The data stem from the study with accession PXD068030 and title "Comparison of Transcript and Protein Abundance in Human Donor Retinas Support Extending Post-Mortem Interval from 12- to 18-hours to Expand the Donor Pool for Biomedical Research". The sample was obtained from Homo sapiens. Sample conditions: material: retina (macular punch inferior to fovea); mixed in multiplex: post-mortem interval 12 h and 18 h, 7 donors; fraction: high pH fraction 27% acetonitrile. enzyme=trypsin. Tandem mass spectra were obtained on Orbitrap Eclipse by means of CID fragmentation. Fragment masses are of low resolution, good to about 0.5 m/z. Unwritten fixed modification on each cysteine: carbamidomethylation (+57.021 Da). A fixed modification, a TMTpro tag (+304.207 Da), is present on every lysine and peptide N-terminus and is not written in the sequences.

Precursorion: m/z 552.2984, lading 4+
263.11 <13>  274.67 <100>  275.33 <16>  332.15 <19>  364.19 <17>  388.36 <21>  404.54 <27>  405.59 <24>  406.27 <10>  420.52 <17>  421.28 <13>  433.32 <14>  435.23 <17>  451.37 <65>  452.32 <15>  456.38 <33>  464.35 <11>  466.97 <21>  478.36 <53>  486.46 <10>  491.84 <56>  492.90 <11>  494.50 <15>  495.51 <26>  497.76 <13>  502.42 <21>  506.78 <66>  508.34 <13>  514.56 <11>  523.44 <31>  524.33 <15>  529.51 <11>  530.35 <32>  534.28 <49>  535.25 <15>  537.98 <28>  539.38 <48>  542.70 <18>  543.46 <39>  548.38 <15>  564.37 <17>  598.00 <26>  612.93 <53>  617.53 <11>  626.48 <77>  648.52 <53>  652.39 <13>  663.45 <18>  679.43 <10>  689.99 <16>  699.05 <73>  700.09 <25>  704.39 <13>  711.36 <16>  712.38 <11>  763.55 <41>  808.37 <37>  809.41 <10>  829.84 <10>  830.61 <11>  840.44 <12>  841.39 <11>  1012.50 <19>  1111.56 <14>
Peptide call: VCEDFGVIATFDPK
Certainty: high, 99%
Also possible: -
Modified residues: only the fixed ones
Elemental formula: C88[13C]14H158N18[15N]4O29S
Monoisotopic mass: 2205.1637 Da
Explained intensity: 47%
Bond coverage: 11 of 13
Protein match: Glutamine synthetase (GLUL, P15104)
Position in protein: 228-241
Protein's organism: Homo sapiens
Ions assigned:
274.67	y2++
433.32	y1-H2O+
451.37	y1+
452.32	y1+ M+1
456.38	y5++
491.84	y6++
530.35	y2-H2O+
548.38	y2+ or y7++
564.37	b2+
598.00	y8++
612.93	b8++
626.48	y9++
648.52	b9++
663.45	y3+
699.05	b10++
763.55	b11-H2O++
808.37	b4+
809.41	b4+ M+1
829.84	b12++
1012.50	b6+
1111.56	b7+